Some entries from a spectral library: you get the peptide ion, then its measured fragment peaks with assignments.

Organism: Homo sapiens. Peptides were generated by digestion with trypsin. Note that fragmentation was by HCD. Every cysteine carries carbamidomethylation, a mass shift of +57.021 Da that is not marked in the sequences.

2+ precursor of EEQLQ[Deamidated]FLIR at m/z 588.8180
110.071(0.05) / 120.081(0.09) immonium F / 129.066(0.06) / 175.119(0.36) y1 / 195.076(0.09) / 197.128(0.11) / 213.087(0.11) / 225.123(0.05) / 231.097(0.16) a2 / 240.098(0.07) int(EQ-H2O) /
241.082(0.38) b2-H2O / 243.134(0.05) int(LQ[Deamidated]) / 258.108(0.08) int(EQ) / 259.092(0.07) b2 / 271.176(0.06) y2-NH3 / 277.118(0.05) int(Q[Deamidated]F) / 288.202(0.22) y2 / 341.145(0.05) / 351.130(0.07) / 352.111(0.05) /
353.182(0.05) / 354.167(0.05) / 369.140(0.78) b3-H2O / 387.151(0.08) b3 / 390.203(0.08) int(LQ[Deamidated]F) / 401.287(0.31) y3 / 419.193(0.06) / 437.202(0.07) / 445.252(0.07) / 450.768(0.22) /
454.229(0.05) / 482.224(0.12) b4-H2O / 548.355(0.80) y4 / 611.260(0.08) b5-H2O / 659.386(0.12) / 677.398(1.00) y5 / 790.482(0.69) y6 / 900.527(0.07) / 901.517(0.15) y7-NH3 / 918.540(0.30) y7
Probability: 99%

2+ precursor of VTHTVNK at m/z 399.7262
101.060(0.07) / 110.072(0.57) immonium H / 111.044(0.14) / 128.107(0.34) / 129.055(0.24) / 129.102(0.77) y1-H2O / 130.086(0.36) y1-NH3 / 147.065(0.21) / 147.113(0.52) y1 / 173.128(0.53) a2 /
175.119(0.15) / 187.108(0.06) / 193.643(0.13) / 199.073(0.25) / 201.123(0.24) b2 / 226.119(0.28) / 239.114(0.49) int(TH) / 244.129(0.12) y2-NH3 / 261.156(0.33) y2 / 282.150(0.13) /
284.991(0.18) / 290.663(0.35) y5-H2O(2+) / 294.155(0.13) / 299.669(1.00) y5(2+) / 320.171(0.14) b3-H2O / 338.182(0.28) b3 / 340.162(0.06) int(THT) / 341.188(0.28) y6-H2O(2+) / 350.193(0.71) y6(2+) / 360.224(0.18) y3 /
421.220(0.14) b4-H2O / 439.230(0.15) b4 / 452.225(0.12) int(HTVN) / 453.209(0.05) / 461.272(0.63) y4 / 553.273(0.05) / 580.320(0.15) y5-H2O / 598.331(0.71) y5 / 681.369(0.05) y6-H2O / 699.378(0.33) y6
Probability: 99%

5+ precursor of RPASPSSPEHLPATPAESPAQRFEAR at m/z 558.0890
110.072(0.27) immonium H / 129.103(0.19) / 141.103(0.36) int(PA-CO) / 169.099(0.34) int(PA) / 175.120(0.25) y1 / 246.158(0.98) y2 / 251.151(0.16) int(HL) / 252.135(0.21) / 262.141(0.15) / 320.172(0.15) /
412.232(0.31) b4 / 453.568(0.86) y12(3+) / 487.763(0.46) y8(2+) / 509.758(0.27) / 522.271(0.13) y4 / 523.758(0.95) b10(2+) / 526.304(0.20) / 531.281(0.89) y9(2+) / 548.304(0.16) / 566.303(0.20) /
571.295(0.13) b11-H2O(2+) / 578.306(0.17) b6-H2O / 580.298(0.86) b11(2+) / 586.799(0.18) y10-H2O(2+) / 595.803(0.93) y10(2+) / 628.828(0.18) b12(2+) / 631.322(1.00) y11(2+) / 664.347(0.38) b13(2+) / 679.848(0.90) y12(2+) / 683.349(0.26) b7 /
693.359(0.13) / 705.864(0.30) b14-H2O(2+) / 788.414(0.13) y6-H2O / 790.378(0.24) / 816.410(0.13) / 886.483(0.15) / 909.449(0.40) b9 / 1016.483(0.14) / 1046.510(0.15) b10 / 1159.582(0.29) b11
Probability: 99%

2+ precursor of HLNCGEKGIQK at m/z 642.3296
110.071(1.00) immonium H / 129.102(0.21) y1-H2O / 130.086(0.04) y1-NH3 / 138.066(0.04) / 143.117(0.10) / 147.112(0.14) y1 / 178.133(0.04) / 195.112(0.04) / 223.155(0.81) a2 / 240.134(0.07) /
251.149(0.81) b2 / 257.161(0.17) y2-H2O / 258.143(0.26) y2-NH3 / 275.080(0.04) int(NC) / 275.171(0.16) y2 / 347.181(0.19) b3-H2O / 365.188(0.04) b3 / 445.278(0.14) y4 / 448.705(0.08) b8(2+) / 461.140(0.04) int(NCGE) /
491.247(0.08) / 505.246(0.04) b9(2+) / 513.758(0.04) / 573.370(0.11) y5 / 573.798(0.11) y10(2+) / 578.281(0.10) / 633.329(0.13) precursor-H2O(2+) / 633.815(0.10) precursor-NH3(2+) / 645.297(0.04) / 711.285(0.13) b6 /
759.326(0.04) / 759.439(0.09) y7 / 878.382(0.04) b8-H2O / 919.457(0.10) y8 / 981.485(0.04) a9 / 1007.433(0.07) / 1009.487(0.12) b9 / 1016.483(0.08) y9-NH3 / 1033.508(0.46) y9 / 1146.595(0.15) y10
Probability: 99%

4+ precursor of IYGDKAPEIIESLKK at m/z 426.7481
120.082(0.11) / 129.103(0.74) y1-H2O / 130.087(0.08) y1-NH3 / 136.077(1.00) immonium Y / 143.119(0.28) / 147.114(0.13) y1 / 175.120(0.15) / 183.150(0.09) / 215.140(0.08) int(EI-CO) / 226.121(0.08) /
227.104(0.15) int(PE) / 242.188(0.10) int(LK) / 243.135(0.07) int(EI) / 249.161(0.54) a2 / 275.210(0.11) y2 / 284.011(0.09) / 303.215(0.41) / 312.157(0.07) / 340.189(0.08) int(PEI) / 354.180(0.13) /
372.189(0.16) int(GDKA) / 440.013(0.09) / 475.329(0.30) y4 / 499.783(0.22) / 515.297(0.28) / 535.257(0.11) / 548.307(0.09) / 586.357(0.20) y5-H2O / 597.843(0.32) / 598.284(0.12) /
598.356(0.09) / 604.370(0.52) y5 / 693.363(0.04) / 711.374(0.17) / 717.455(0.40) y6 / 761.354(0.23) / 830.542(0.08) y7 / 874.428(0.19) b8 / 959.583(0.05) y8 / 1056.636(0.08) y9
Probability: 99%